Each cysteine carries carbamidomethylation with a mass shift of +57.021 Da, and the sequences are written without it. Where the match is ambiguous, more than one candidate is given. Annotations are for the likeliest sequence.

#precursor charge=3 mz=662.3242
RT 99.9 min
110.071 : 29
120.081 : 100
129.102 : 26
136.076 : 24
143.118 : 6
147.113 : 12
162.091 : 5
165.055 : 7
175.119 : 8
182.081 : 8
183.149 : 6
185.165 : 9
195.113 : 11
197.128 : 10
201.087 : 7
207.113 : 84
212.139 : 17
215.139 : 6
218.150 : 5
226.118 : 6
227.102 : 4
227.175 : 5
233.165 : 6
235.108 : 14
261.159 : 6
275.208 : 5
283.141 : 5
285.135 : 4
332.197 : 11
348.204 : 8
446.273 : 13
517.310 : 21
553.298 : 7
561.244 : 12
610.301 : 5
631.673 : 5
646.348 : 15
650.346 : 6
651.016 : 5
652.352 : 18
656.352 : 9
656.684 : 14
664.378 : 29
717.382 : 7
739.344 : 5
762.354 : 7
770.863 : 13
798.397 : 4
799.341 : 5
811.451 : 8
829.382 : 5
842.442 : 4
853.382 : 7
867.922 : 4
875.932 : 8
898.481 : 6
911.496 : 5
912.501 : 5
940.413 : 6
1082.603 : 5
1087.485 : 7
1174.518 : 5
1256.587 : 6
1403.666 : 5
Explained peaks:
| m/z | ion |
|---|---|
| 110.071 | immonium H |
| 120.081 | immonium F |
| 129.102 | y1-H2O |
| 147.113 | y1 |
| 207.113 | a2 |
| 235.108 | b2 |
| 275.208 | y2 |
| 285.135 | internal-HF |
| 348.204 | internal-PLH |
| 446.273 | y4 |
| 517.310 | y5 |
| 610.301 | internal-PLHFD |
| 664.378 | y6 |
| 739.344 | internal-PLHFDE |
| 762.354 | y13-NH3 2+ |
| 770.863 | y13 2+ |
| 811.451 | y7 |
| 875.932 | y15 2+ |
| 898.481 | y8 |
| 1087.485 | b9 |
| 1174.518 | b10 |
| 1256.587 | y11 |
| 1403.666 | y12 |
Ranked matches:
1. SFPLHFDENSFFAGNKK: firm
Modifications: none
Molecular formula: C93H129N23O26
Monoisotopic mass: 1983.9479 Da
Error: +1.4 ppm
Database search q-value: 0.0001
Source protein: ERO1-like protein alpha (ERO1A, A5PJN2)
Neutral mass: 1983.951 Da
Residues the ladder does not order: S1-F2, P3-L4, D7-N9, G14-N15

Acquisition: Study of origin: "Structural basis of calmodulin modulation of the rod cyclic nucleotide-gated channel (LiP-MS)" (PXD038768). Organism(s): Bos taurus. The protease here was trypsin. Precursors were fragmented using HCD; instrument: Orbitrap Exploris 480.